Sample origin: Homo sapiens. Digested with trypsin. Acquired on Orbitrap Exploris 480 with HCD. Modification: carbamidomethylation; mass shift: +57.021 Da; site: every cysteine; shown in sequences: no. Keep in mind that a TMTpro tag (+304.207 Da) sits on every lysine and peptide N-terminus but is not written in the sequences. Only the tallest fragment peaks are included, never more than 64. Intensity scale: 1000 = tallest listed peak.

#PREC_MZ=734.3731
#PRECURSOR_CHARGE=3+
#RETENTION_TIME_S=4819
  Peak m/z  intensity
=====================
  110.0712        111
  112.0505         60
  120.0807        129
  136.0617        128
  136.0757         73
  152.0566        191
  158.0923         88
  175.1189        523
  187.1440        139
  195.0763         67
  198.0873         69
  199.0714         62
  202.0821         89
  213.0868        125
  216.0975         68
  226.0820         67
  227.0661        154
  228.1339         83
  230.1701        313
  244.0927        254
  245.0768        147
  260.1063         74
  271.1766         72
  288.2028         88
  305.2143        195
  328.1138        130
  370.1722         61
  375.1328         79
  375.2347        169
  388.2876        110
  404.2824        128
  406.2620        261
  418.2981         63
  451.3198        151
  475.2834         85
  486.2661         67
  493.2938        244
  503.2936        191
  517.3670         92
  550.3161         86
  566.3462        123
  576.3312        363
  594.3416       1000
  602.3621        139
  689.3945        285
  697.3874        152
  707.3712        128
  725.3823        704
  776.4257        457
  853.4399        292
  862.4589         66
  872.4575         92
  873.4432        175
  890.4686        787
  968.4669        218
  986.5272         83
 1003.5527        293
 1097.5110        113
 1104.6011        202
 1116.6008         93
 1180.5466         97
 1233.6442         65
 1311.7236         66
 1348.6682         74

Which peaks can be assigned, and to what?
b3 = 594.3416; y8 = 890.4686; b4 = 725.3823; y1 = 175.1189; y7 = 776.4257; b3-H2O = 576.3312; y9 = 1003.5527; b5 = 853.4399; y6 = 689.3945; b1 = 406.2620; internal-QD = 244.0927; b2 = 493.2938; b6 = 968.4669; y10 = 1104.6011; tag ion = 305.2143; y4 = 503.2936; y8-NH3 = 873.4432; y3 = 375.2347; internal-DE-H2O = 227.0661; a4 = 697.3874; internal-DE = 245.0768; y5 = 602.3621; b4-H2O = 707.3712; a3 = 566.3462; b7 = 1097.5110; b8-H2O = 1180.5466; y8-H2O = 872.4575; internal-NS = 202.0821; y2 = 288.2028; y1-NH3 = 158.0923; b2-H2O = 475.2834; y9-NH3 = 986.5272; internal-LN = 228.1339; internal-MQD = 375.1328; internal-MQ = 260.1063; y12 = 1348.6682; y2-NH3 = 271.1766; internal-QS-H2O = 198.0873; internal-QS = 216.0975; y4-NH3 = 486.2661; y11 = 1233.6442

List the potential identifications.
1) TSTMQDETLNSSVQSIR | 99%

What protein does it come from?
ETS-related transcription factor Elf-1 (ELF1, P32519), residues 403 to 419.

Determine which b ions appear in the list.
b1, b2, b3, b4, b5, b6 and b7.

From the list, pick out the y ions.
y1, y2, y3, y4, y5, y6, y7, y8, y9, y10, y11 and y12.

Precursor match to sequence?
The error is +0.4 ppm relative to the theoretical m/z of 734.3728.